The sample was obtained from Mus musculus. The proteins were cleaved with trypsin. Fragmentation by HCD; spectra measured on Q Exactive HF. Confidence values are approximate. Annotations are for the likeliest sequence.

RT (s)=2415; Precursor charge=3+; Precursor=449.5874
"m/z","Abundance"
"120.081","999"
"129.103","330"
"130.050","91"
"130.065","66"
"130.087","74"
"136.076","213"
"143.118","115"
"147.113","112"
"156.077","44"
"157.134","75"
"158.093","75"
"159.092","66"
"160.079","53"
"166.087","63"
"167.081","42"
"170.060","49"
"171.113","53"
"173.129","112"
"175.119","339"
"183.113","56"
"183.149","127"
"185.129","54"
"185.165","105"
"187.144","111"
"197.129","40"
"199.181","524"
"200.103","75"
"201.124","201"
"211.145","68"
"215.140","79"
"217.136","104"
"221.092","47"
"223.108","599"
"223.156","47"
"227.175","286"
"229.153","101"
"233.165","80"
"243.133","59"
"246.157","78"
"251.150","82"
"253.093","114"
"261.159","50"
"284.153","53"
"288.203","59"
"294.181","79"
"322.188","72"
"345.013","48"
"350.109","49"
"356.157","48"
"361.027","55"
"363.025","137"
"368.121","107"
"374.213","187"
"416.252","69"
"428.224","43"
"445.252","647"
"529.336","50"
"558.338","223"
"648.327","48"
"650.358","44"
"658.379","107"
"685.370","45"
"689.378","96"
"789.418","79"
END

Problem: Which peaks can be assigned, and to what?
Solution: {"y1 +R": 175.119, "y2 +A": 246.157, "y3 +Q": 374.213, "y4 +A": 445.252, "y5 +I": 558.338, "y6 +M": 689.378, "b4": 416.252, "b5 +L": 529.336, "b6 +E": 658.379, "b7 +M": 789.418, "y1-NH3": 158.093, "y4-NH3": 428.224}

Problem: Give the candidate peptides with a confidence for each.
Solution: KTSVLEMIAQAR
Estimated probability: 0.99

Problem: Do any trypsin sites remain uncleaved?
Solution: 1 left uncut: after K1.

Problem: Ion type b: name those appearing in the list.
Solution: b4, b5, b6 and b7.